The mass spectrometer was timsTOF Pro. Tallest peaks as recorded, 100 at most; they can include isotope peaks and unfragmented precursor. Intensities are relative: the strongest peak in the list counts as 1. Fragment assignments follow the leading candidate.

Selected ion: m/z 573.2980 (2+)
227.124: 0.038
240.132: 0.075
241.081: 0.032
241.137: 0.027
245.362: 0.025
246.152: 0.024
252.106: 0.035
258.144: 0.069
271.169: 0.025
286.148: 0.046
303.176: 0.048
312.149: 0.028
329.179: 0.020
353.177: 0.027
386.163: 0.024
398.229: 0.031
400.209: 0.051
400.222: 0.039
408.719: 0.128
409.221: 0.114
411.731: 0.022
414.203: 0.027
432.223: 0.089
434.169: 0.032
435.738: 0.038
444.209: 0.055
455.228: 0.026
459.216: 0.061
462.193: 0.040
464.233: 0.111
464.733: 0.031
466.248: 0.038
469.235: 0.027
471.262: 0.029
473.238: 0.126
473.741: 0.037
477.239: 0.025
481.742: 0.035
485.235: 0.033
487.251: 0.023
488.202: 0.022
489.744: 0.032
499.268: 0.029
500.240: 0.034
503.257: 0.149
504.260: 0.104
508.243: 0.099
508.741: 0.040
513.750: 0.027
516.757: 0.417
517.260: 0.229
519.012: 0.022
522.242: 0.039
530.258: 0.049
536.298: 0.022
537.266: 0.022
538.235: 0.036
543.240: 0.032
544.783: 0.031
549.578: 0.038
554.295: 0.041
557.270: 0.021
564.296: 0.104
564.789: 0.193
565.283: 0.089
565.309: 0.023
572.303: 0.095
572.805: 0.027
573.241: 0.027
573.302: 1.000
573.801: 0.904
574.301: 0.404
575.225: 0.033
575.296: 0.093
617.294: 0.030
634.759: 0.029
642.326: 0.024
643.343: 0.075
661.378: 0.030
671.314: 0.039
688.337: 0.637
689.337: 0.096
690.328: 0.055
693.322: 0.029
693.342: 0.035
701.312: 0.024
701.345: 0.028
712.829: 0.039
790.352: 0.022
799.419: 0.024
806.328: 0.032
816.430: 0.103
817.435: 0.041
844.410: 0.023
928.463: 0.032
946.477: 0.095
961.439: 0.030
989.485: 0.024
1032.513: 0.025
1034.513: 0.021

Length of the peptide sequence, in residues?
Its length is 10 residues.

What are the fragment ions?
303.176 y(2) +QR; 432.223 y(3) +E; 503.257 y(4) +A; 688.337 y(6) +NA; 816.430 y(7) +K; 408.719 y(7)^2; 473.238 y(8)^2 +E; 1032.513 y(9) +S; 516.757 y(9)^2; 643.343 b(6); 286.148 y(2)-17; 414.203 y(3)-18; 557.270 y(5)-17; 671.314 y(6)-17; 799.419 y(7)-17; 400.209 y(7)-17^2; 928.463 y(8)-17; 464.233 y(8)-18^2; 508.243 y(9)-17^2; 312.149 b(3)-18; 554.295 b(5)-18; 477.239 b(9)-18^2; 564.296 precursor-18^2; 564.789 precursor-17^2; 573.302 precursor^2; 240.132 internal EK-18; 258.144 internal EK; 386.163 internal NAAE; 459.216 internal SEKN; 241.137 internal EK-18 iso1; 409.221 y(7)^2 iso1; 464.733 y(8)-18^2 iso1; 473.741 y(8)^2 iso1; 504.260 y(4) iso1; 508.741 y(9)-17^2 iso1; 517.260 y(9)^2 iso1; 573.801 precursor^2 iso1; 574.301 precursor^2 iso2; 689.337 y(6) iso1; 817.435 y(7) iso1

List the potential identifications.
{"ISEKNAAEQR": "99%"}

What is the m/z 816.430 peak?
The peak at m/z 816.430 is assigned to y(7), which represents the last 7 residues (KNAAEQR), charge 1+.

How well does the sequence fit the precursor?
The mass error is -1.9 ppm, as the calculated m/z is 573.2991.

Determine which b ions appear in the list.
b6.

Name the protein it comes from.
Seed biotin-containing protein SBP65 (LOC101504303, A0A1S2XET4, Cicer arietinum), residues 187 to 196.